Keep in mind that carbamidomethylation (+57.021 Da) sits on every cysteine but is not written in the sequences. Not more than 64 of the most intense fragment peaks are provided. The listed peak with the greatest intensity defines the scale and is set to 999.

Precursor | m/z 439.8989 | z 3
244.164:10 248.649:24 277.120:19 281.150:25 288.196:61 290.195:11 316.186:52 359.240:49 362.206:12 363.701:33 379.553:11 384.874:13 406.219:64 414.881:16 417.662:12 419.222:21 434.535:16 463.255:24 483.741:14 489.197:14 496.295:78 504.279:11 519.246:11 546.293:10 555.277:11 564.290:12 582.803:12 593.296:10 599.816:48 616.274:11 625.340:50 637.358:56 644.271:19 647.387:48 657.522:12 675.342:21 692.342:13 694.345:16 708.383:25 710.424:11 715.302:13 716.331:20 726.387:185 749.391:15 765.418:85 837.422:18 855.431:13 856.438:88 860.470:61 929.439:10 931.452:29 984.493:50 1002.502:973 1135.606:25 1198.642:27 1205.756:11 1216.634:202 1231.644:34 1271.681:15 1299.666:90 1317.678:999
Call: TK(hib)FETEHALR
Assignment confidence: probable
Calculated monoisotopic mass: 1316.6725 Da; Bonds covered: 7 of 9; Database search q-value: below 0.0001; Protein's organism: Mus musculus; Precursor neutral mass: 1316.675 Da; Order not fixed by the main ion series: A8-R10
Peaks accounted for: 248.649 y4++, 277.120 int. FE, 288.196 a2+, 316.186 b2+, 359.240 y3+, 362.206 int. K(hib)F, 363.701 y6++, 463.255 b3+, 496.295 y4+, 599.816 y9-H2O++, 625.340 y5+, 675.342 b5-H2O+, 708.383 y6-H2O+, 726.387 y6+, 837.422 y7-H2O+, 855.431 y7+, 984.493 y8-H2O+, 1002.502 y8+, 1216.634 y9+, 1317.678 precursor+

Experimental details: In terms of species, the sample is from Mus musculus. Sample details: material: kidney. Digestion enzyme: trypsin. The peptides were measured on timsTOF Pro. Fragments with a clear isotope pattern were recalculated as singly charged ions.